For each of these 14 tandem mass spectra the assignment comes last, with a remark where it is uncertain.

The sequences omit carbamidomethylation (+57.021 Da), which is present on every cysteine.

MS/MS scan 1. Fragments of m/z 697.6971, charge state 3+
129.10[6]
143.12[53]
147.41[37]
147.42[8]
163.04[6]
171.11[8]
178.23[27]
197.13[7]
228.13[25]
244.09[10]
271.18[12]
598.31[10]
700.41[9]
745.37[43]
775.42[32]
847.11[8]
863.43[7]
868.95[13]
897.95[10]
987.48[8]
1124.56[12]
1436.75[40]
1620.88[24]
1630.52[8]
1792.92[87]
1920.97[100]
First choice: GLGAGDALLQAHNKPSSAMPR
Assignment confidence: probable
Not ruled out: none
Source protein: Aminopeptidase W07G4.4 (LOC113506144, A0A7E5WVD4); Residues: 434-454
Peak labels:
143.12	a2
171.11	b2
228.13	b3
244.09	internal AGD
598.31	y11^2
745.37	y7
775.42	y14^2
1124.56	y10
1436.75	y13
1620.88	y15
1792.92	y17
1920.97	y19

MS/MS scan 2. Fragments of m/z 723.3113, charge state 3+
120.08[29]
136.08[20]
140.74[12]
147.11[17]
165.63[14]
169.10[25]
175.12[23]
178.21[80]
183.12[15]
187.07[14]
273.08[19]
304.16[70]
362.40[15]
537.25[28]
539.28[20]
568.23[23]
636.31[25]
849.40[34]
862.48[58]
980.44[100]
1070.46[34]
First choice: HMGNQMFNEVMESTLDER
Assignment confidence: probable
Not ruled out: none
Source protein: ArfGAP with SH3 domain, ANK repeat and PH domain-containing protein isoform X1 (LOC113496317, A0A7E5VSN5); Residues: 494-511
Peak labels:
120.08	imm F
175.12	y1
304.16	y2
568.23	b5
849.40	y7
980.44	y8

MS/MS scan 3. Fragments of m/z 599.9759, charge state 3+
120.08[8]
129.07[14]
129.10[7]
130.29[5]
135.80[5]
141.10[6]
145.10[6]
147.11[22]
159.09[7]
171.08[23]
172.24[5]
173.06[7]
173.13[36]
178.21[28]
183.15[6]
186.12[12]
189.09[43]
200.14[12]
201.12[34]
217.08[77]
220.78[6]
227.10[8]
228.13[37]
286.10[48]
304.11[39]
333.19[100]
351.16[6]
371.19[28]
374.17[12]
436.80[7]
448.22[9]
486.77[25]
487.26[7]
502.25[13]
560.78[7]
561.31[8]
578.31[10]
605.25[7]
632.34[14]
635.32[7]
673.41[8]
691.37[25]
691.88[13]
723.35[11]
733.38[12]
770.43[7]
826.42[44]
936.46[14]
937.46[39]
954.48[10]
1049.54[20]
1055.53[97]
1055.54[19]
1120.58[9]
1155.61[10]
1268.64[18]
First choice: TDSILNVTQGHAIDWK
Assignment confidence: confident
Not ruled out: none
Source protein: Ecdysteroid-phosphate phosphatase (LOC113498900, A0A7E5W3N1); Residues: 410-425
Peak labels:
129.10	y1-H2O
147.11	y1
159.09	imm W
173.13	internal SI-CO
189.09	a2
200.14	internal LN-CO
201.12	internal SI
217.08	b2
228.13	internal LN
286.10	b3-H2O
304.11	b3
333.19	y2
448.22	y3
561.31	y4
632.34	y5
691.37	y12^2
826.42	y7
936.46	y8-H2O
937.46	y8-NH3
954.48	y8
1055.53	y9
1268.64	y11

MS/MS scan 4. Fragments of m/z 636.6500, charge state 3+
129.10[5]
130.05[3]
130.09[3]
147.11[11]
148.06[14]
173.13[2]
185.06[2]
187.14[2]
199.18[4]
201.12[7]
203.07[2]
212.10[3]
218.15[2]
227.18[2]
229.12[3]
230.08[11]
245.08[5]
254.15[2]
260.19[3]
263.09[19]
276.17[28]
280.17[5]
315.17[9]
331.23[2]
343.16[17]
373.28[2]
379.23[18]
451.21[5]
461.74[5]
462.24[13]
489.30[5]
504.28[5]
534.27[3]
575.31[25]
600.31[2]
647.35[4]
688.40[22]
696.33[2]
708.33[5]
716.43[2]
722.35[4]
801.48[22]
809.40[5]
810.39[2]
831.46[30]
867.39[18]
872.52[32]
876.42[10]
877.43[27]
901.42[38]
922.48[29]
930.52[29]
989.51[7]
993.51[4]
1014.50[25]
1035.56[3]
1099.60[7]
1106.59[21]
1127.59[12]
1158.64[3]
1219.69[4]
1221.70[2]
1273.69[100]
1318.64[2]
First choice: APHDLINDINSGALTIDE
Assignment confidence: probable
Not ruled out: none
Source protein: Large ribosomal subunit protein uL11 (LOC113505482, A0A7E5WT84); Residues: 147-164
Peak labels:
130.05	y1-H2O
148.06	y1
245.08	y2-H2O
263.09	y2
534.27	b5
647.35	b6
876.42	b8
989.51	b9
1014.50	y10-H2O
1318.64	b13

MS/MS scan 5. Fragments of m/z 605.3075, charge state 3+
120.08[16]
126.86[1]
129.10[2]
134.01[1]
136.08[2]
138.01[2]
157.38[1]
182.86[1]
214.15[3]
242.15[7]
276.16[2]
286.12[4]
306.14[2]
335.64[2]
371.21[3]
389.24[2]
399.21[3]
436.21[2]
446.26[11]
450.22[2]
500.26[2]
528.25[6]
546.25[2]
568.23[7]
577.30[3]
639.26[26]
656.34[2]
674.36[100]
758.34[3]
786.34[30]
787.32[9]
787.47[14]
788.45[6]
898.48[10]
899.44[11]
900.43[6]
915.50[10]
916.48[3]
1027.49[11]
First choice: MNHNAAFLQLPMGLEK
Assignment confidence: confident
Not ruled out: none
Source protein: Elongation factor G, mitochondrial (LOC113501033, A0A7E5WAX9); Residues: 190-205
Peak labels:
120.08	imm F
129.10	y1-H2O
214.15	internal LQ-CO
242.15	internal LQ
276.16	y2
286.12	internal PMG
389.24	y3
399.21	internal LPMG
446.26	y4
450.22	b8^2
528.25	internal PMGLE
568.23	b5
577.30	y5
639.26	b6
656.34	y6-H2O
674.36	y6
758.34	a7
786.34	b7
898.48	y8-NH3
915.50	y8
1027.49	b9

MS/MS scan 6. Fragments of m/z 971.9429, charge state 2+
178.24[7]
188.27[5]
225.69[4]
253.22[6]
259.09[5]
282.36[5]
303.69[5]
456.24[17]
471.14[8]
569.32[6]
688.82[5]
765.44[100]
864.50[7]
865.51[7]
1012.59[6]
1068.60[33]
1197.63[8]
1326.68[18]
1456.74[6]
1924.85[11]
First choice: QDDEEEEGFVPVISHGR
Assignment confidence: probable
Not ruled out: none
Peak labels:
259.09	internal EE
456.24	y4
471.14	b4-NH3
569.32	y5
765.44	y7
864.50	y8
865.51	y8 isotope
1068.60	y10
1197.63	y11
1326.68	y12

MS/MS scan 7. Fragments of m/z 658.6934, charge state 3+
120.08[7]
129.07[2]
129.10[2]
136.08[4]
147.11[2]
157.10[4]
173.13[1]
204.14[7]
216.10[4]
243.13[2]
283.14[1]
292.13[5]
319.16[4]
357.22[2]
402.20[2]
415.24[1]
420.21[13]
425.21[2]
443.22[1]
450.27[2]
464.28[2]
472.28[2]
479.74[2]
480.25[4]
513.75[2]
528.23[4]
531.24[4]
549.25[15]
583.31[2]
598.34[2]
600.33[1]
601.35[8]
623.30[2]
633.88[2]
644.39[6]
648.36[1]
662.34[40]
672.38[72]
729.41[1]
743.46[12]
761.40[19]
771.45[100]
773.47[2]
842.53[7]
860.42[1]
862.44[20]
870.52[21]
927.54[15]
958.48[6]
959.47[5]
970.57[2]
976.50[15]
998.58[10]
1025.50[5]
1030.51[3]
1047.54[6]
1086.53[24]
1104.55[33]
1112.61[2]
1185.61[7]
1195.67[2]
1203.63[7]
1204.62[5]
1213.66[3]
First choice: TRVPFAVVGANTVIETDGK
Assignment confidence: confident
Not ruled out: none
Source protein: Septin-7 isoform X1 (LOC113496464, A0A7E5VT68); Residues: 488-506
Peak labels:
120.08	imm F
129.07	internal GA
129.10	y1-H2O
147.11	y1
157.10	internal VG
204.14	y2
216.10	internal NT
243.13	internal IE
319.16	y3
357.22	b3
402.20	y4-H2O
420.21	y4
464.28	b9^2
479.74	y9-H2O^2
480.25	y9-NH3^2
531.24	y5-H2O
549.25	y5
598.34	b12-H2O^2
601.35	b5
644.39	a6
648.36	b13-NH3^2
662.34	y6
672.38	b6
743.46	a7
761.40	y7
771.45	b7
842.53	a8
862.44	y8
870.52	b8
927.54	b9
958.48	y9-H2O
959.47	y9-NH3
976.50	y9
998.58	b10
1030.51	y10-NH3
1047.54	y10
1086.53	y11-H2O
1104.55	y11
1112.61	b11
1185.61	y12-H2O
1195.67	b12-H2O
1203.63	y12
1213.66	b12

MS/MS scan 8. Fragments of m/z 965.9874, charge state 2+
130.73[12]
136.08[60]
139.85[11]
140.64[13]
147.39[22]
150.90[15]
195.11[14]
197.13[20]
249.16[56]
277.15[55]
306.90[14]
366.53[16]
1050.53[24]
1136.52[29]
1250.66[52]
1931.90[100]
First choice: YLTSSETVDTTSIMAIAK
Assignment confidence: possible
Not ruled out: none
Peak labels:
136.08	imm Y
249.16	a2
277.15	b2
1050.53	y10
1250.66	y12

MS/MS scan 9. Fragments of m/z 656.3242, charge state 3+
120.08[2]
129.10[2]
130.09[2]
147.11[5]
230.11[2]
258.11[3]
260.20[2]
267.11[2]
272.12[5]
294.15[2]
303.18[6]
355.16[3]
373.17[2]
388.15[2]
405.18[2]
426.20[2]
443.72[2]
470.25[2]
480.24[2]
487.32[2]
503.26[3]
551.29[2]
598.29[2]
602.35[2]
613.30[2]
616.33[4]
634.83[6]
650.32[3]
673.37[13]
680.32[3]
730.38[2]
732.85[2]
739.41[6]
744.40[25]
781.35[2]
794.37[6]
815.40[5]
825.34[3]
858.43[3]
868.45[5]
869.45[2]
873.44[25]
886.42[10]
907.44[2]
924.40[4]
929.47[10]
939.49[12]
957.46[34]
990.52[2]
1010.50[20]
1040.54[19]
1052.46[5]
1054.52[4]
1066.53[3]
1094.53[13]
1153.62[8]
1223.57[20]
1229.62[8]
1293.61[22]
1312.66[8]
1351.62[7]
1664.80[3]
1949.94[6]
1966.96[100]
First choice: RSLEEEAAAHEAGLAEQR
Assignment confidence: confident
Not ruled out: none
Source protein: Myosin heavy chain, non-muscle isoform X1 (LOC113492215, A0A7E5VAS2); Residues: 1178-1195
Peak labels:
258.11	internal EAG
272.12	internal EAA
303.18	y2
443.72	b8^2
503.26	y4
598.29	b5-NH3
616.33	y5
650.32	precursor-H2O^3
673.37	y6
732.85	b14^2
744.40	y7
815.40	b7
873.44	y8
886.42	b8
929.47	a9
957.46	b9
1010.50	y9
1066.53	a10
1094.53	b10
1223.57	b11
1351.62	b13
1664.80	b16
1966.96	precursor

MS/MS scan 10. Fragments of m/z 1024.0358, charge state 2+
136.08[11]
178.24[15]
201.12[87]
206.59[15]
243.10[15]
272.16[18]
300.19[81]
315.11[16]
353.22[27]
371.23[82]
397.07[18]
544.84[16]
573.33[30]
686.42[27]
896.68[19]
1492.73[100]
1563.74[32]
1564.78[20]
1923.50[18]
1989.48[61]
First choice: SLVALAGQCENAFLANQLK
Assignment confidence: probable
Not ruled out: none
Source protein: Uncharacterized protein LOC113496472 (LOC113496472, A0A7E5VT48); Residues: 34-52
Peak labels:
201.12	b2
300.19	b3
353.22	b4-H2O
371.23	b4
573.33	y5
686.42	y6
1492.73	y13
1563.74	y14

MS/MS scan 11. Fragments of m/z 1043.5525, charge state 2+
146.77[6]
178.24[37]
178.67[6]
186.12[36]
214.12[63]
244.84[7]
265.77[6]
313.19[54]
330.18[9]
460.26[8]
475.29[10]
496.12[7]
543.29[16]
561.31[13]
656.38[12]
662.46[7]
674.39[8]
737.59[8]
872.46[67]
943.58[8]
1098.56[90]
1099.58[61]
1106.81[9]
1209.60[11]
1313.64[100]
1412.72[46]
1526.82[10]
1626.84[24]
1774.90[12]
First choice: NVVFTIVSQPEPYHASVAK
Assignment confidence: confident
Not ruled out: none
Source protein: Beta-1,3-glucosyltransferase isoform X2 (LOC113508822, A0A7E5X3H9); Residues: 25-43
Peak labels:
186.12	a2
214.12	b2
313.19	b3
460.26	b4
475.29	y5
543.29	b5-H2O
561.31	b5
656.38	b6-H2O
674.39	b6
872.46	y8
1098.56	y10
1209.60	y11-NH3
1313.64	y12
1412.72	y13
1626.84	y15

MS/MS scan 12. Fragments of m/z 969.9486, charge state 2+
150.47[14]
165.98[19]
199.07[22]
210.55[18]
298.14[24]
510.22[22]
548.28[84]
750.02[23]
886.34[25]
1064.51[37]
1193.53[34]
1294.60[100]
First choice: ESVETVTESDNSIGSWAK
Assignment confidence: possible
Not ruled out: none
Peak labels:
199.07	b2-H2O
298.14	b3-H2O
548.28	y5
1064.51	y10
1193.53	y11
1294.60	y12

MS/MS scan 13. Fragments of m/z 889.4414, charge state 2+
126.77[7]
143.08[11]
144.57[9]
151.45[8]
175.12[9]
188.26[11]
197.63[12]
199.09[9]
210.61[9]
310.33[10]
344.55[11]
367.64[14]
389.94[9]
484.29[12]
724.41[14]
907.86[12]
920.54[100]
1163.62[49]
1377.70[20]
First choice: AAEEDVDQPVFIAFAR
Assignment confidence: probable
Not ruled out: none
Source protein: Ribosome assembly protein 1 (LOC113503609, A0A7E5WLA0); Residues: 476-491
Peak labels:
143.08	b2
175.12	y1
724.41	y6
920.54	y8
1163.62	y10
1377.70	y12

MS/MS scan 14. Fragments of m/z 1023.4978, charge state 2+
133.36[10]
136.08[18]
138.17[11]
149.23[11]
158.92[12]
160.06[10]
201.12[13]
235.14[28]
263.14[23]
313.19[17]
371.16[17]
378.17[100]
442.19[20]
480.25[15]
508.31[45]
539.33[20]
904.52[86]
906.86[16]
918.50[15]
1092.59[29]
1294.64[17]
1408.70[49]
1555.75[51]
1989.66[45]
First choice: YVDIFNSDGMPEAVTIFK
Assignment confidence: probable
Not ruled out: none
Source protein: Atlastin-like isoform X1 (LOC113501762, A0A7E5WDP5); Residues: 315-332
Peak labels:
136.08	imm Y
201.12	internal VT
235.14	a2
263.14	b2
378.17	b3
508.31	y4
904.52	y8
1092.59	y10
1294.64	y12
1555.75	y14

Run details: The study's record names Spodoptera frugiperda and Trichoplusia ni. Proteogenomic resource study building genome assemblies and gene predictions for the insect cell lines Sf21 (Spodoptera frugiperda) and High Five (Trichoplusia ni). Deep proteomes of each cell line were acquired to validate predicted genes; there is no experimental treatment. Proteins were cut into peptides with trypsin. These are deconvoluted peaks, so an ion of higher charge, the precursor included, can appear at its 1+ m/z.